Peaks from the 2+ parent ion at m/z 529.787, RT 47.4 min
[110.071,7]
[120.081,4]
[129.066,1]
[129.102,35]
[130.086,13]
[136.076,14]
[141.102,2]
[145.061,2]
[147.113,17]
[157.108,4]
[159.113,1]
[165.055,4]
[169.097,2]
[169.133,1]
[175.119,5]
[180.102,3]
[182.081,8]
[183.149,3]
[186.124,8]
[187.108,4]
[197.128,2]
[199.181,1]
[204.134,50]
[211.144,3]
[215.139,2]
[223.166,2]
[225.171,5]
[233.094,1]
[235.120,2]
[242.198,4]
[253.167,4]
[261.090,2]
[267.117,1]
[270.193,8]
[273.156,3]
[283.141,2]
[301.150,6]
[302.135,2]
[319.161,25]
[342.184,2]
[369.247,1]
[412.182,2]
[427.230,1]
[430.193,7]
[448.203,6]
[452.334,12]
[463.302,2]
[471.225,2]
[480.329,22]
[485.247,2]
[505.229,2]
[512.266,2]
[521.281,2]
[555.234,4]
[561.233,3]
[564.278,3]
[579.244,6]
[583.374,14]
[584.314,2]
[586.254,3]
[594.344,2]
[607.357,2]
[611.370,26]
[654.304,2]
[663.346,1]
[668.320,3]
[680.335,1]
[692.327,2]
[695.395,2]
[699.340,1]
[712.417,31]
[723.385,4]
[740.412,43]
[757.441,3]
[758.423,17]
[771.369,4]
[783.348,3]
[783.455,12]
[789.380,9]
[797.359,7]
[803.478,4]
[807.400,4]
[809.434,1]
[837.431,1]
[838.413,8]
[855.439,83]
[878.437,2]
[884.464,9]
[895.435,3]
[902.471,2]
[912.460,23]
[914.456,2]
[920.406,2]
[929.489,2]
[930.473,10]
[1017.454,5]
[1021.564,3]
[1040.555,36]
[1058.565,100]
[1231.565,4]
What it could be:
1. RLPIMEN(+0.98)GK (confidence 99%)
Modifications: deamidation on N7 | Share of listed intensity explained: 73% | Measured neutral mass: 1057.559 Da | Order not fixed by the main ion series: none
Ions assigned: 147.113 y1 +K, 204.134 y2 +G, 319.161 y3 +N(+0.98), 448.203 y4 +E, 579.244 y5 +M, 692.327 y6 +I, 789.380 y7 +P, 902.471 y8 +L, 270.193 b2 +RL, 480.329 b4 +PI, 611.370 b5 +M, 740.412 b6 +E, 855.439 b7 +N(+0.98), 912.460 b8 +G, 129.102 y1-H2O, 130.086 y1-NH3, 186.124 y2-H2O, 187.108 y2-NH3, 301.150 y3-H2O, 302.135 y3-NH3, 430.193 y4-H2O, 561.233 y5-H2O, 771.369 y7-H2O, 253.167 b2-NH3, 463.302 b4-NH3, 594.344 b5-NH3, 723.385 b6-NH3, 837.431 b7-H2O, 838.413 b7-NH3, 895.435 b8-NH3, 242.198 a2, 452.334 a4, 583.374 a5, 712.417 a6, 884.464 a8, 1058.565 p, 183.149 int(LP-CO), 211.144 int(LP), 233.094 int(ME-CO), 261.090 int(ME), 342.184 int(PIM), 471.225 int(PIME), 586.254 int(PIMEN(+0.98))

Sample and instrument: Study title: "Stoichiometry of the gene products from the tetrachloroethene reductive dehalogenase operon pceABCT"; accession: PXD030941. The peptides come from proteins digested with trypsin. Data were collected on Orbitrap Exploris 480.